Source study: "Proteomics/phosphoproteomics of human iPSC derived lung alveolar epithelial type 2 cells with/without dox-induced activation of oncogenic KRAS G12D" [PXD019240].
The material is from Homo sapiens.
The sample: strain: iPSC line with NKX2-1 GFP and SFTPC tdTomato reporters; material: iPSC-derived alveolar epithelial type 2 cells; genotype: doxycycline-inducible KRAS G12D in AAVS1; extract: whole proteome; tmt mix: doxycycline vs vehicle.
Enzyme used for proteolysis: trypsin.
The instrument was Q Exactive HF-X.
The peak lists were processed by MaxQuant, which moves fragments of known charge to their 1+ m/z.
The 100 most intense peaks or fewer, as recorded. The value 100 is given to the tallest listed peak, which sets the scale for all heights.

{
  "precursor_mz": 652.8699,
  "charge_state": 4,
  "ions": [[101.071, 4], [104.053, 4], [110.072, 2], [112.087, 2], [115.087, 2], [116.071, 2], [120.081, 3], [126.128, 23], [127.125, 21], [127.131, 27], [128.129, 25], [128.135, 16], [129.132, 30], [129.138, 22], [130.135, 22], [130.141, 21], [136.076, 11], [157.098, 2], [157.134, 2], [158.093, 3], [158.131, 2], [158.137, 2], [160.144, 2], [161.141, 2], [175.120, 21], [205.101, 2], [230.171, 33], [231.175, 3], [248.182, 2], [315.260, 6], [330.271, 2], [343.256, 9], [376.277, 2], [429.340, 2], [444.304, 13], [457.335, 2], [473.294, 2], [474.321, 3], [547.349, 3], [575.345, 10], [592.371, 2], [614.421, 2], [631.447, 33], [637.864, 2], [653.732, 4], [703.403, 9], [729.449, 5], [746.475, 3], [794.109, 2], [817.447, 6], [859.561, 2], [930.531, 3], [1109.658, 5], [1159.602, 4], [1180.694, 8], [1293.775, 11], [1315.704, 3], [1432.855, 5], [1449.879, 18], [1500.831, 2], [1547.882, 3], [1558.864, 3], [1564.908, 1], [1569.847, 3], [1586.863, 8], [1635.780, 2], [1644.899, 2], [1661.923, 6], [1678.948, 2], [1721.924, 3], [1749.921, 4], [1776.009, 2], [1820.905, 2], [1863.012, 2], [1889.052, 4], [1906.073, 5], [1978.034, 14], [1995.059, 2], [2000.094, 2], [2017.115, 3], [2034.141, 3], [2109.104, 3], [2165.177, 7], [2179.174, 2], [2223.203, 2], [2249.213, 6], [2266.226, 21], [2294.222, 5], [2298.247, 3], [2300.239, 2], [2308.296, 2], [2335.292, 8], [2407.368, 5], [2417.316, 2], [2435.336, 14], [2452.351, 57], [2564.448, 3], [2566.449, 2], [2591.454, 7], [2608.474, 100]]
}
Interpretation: [TMT6plex]-LTMQNLNDRLASYLDK[TMT6plex]VR
Match probability: 0.85
Other contenders: [TMT6plex]-ITMQNLNDRLASYLDK[TMT6plex]VR (0.15)
Elemental formula: C108[13C]8H196N30[15N]2O33S
Mass error: -2.6 ppm
Share of listed intensity explained: 80%
Backbone bonds with an ion: 17 of 17
Residues the ladder does not order: none
Fragment annotation, taking the likeliest candidate: y1 = 175.120 | y3 = 631.447 | y4 = 746.475 | y5 = 859.561 | y7 = 1109.658 | y8 = 1180.694 | y9 = 1293.775 | y10 = 1449.879 | y11 = 1564.908 | y12 = 1678.948 | y14 = 1906.073 | y15 = 2034.141 | y16 = 2165.177 | y17 = 2266.226 | b1 = 343.256 | b2 = 444.304 | b3 = 575.345 | b4 = 703.403 | b5 = 817.447 | b6 = 930.531 | b8 = 1159.602 | b9 = 1315.704 | b12 = 1586.863 | b13 = 1749.921 | b14 = 1863.012 | b15 = 1978.034 | b16 = 2335.292 | y1-NH3 = 158.093 | y3-NH3 = 614.421 | y4-NH3 = 729.449 | y10-NH3 = 1432.855 | y11-NH3 = 1547.882 | y12-NH3 = 1661.923 | y14-NH3 = 1889.052 | y15-NH3 = 2017.115 | y17-NH3 = 2249.213 | b17-NH3 = 2417.316 | a1 = 315.260 | a3 = 547.349 | a12 = 1558.864 | a13 = 1721.924 | p = 2608.474 | int K[TMT6plex]V-CO = 429.340 | int K[TMT6plex]V = 457.335 | int DK[TMT6plex] = 473.294 | immonium Q = 101.071 | immonium M = 104.053 | immonium R-NH3 = 112.087 | immonium Y = 136.076 | whole tag = 230.171 | tag reporter = 126.128 | tag reporter = 127.125 | tag reporter = 127.131 | tag reporter = 128.129 | tag reporter = 128.135 | tag reporter = 129.132 | tag reporter = 129.138 | tag reporter = 130.135 | tag reporter = 130.141 | whole tag M+1 = 231.175